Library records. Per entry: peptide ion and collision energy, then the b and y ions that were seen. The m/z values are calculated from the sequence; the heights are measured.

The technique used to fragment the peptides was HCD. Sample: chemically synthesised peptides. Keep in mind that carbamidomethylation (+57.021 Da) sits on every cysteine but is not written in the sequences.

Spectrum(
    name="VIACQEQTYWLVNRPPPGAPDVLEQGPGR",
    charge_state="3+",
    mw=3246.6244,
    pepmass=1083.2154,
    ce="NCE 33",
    msms=[(175.119, 30, "y1"), (213.160, 100, "b2"), (284.197, 26, "b3"), (514.273, 34, "y5"), (695.360, 35, "y14(2+)"), (743.886, 22, "y15(2+)"), (821.937, 20, "y16(2+)"), (855.468, 65, "y8"), (878.958, 57, "y17(2+)"), (928.492, 61, "y18(2+)"), (985.034, 62, "y19(2+)"), (1067.548, 26, "y10"), (1078.074, 60, "y20(2+)"), (1159.606, 48, "y21(2+)"), (1210.130, 60, "y22(2+)"), (1274.159, 40, "y23(2+)"), (1292.659, 23, "y13"), (1338.680, 35, "y24(2+)"), (1486.765, 63, "y15")]
)

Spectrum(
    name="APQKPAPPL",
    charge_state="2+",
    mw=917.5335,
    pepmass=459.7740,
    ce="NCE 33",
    msms=[(132.102, 3, "y1"), (169.097, 22, "b2"), (229.155, 84, "y2"), (261.655, 9, "b5(2+)"), (297.156, 4, "b3"), (326.207, 100, "y3"), (345.700, 31, "b7(2+)"), (397.245, 2, "y4"), (424.255, 64, "y8(2+)"), (425.251, 10, "b4"), (494.297, 15, "y5"), (522.303, 33, "b5"), (593.341, 30, "b6"), (622.392, 15, "y6"), (690.393, 14, "b7"), (750.451, 13, "y7"), (847.504, 4, "y8")]
)

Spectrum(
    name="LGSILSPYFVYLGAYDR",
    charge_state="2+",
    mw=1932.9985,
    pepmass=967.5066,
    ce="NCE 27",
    msms=[(171.113, 3, "b2"), (175.119, 6, "y1"), (258.145, 27, "b3"), (290.146, 2, "y2"), (371.229, 37, "b4"), (453.209, 6, "y3"), (484.313, 10, "b5"), (524.246, 3, "y4"), (571.345, 10, "b6"), (581.268, 20, "y5"), (668.398, 1, "b7"), (682.338, 8, "y11(2+)"), (694.352, 10, "y6"), (725.854, 5, "y12(2+)"), (782.396, 1, "y13(2+)"), (831.461, 1, "b8"), (838.938, 1, "y14(2+)"), (857.415, 21, "y7"), (956.484, 13, "y8"), (978.529, 1, "b9"), (1077.598, 1, "b10"), (1103.552, 10, "y9"), (1240.661, 1, "b11"), (1266.615, 6, "y10"), (1353.745, 1, "b12"), (1363.668, 100, "y11"), (1450.700, 57, "y12"), (1481.804, 1, "b14"), (1563.784, 18, "y13"), (1676.868, 1, "y14"), (1763.900, 1, "y15")]
)

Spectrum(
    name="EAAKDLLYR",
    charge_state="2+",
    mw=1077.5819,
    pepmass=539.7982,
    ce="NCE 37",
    msms=[(175.119, 39, "y1"), (201.087, 18, "b2"), (272.124, 3, "b3"), (338.182, 13, "y2"), (400.219, 2, "b4"), (404.240, 13, "y6(2+)"), (439.758, 7, "y7(2+)"), (451.266, 20, "y3"), (475.277, 8, "y8(2+)"), (515.246, 2, "b5"), (564.350, 50, "y4"), (679.377, 100, "y5"), (807.472, 30, "y6"), (878.509, 29, "y7"), (949.547, 4, "y8")]
)

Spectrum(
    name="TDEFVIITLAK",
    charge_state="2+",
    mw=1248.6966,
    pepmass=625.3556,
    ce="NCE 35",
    msms=[(147.113, 32, "y1"), (217.082, 100, "b2"), (218.150, 18, "y2"), (331.234, 13, "y3"), (346.124, 67, "b3"), (432.282, 45, "y4"), (493.193, 21, "b4"), (545.366, 32, "y5"), (592.261, 5, "b5"), (658.450, 64, "y6"), (757.518, 43, "y7"), (904.587, 29, "y8"), (1033.629, 14, "y9")]
)

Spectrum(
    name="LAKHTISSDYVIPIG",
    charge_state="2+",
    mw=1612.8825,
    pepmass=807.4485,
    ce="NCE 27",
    msms=[(189.123, 3, "y2"), (286.176, 100, "y3"), (399.260, 7, "y4"), (477.256, 3, "b9(2+)"), (558.788, 6, "b10(2+)"), (608.322, 17, "b11(2+)"), (664.414, 5, "b6"), (664.864, 11, "b12(2+)"), (713.390, 5, "b13(2+)"), (953.505, 2, "b9"), (1116.568, 6, "b10"), (1215.637, 20, "b11"), (1328.721, 62, "b12")]
)

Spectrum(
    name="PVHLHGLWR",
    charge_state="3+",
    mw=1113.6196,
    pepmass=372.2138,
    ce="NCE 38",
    msms=[(175.119, 51, "y1"), (197.128, 6, "b2"), (321.180, 3, "b6(2+)"), (334.187, 20, "b3"), (334.685, 29, "y5(2+)"), (361.198, 24, "y2"), (447.271, 3, "b4"), (459.756, 9, "y7(2+)"), (474.282, 11, "y3"), (531.304, 95, "y4"), (668.363, 100, "y5"), (781.447, 62, "y6"), (918.506, 3, "y7")]
)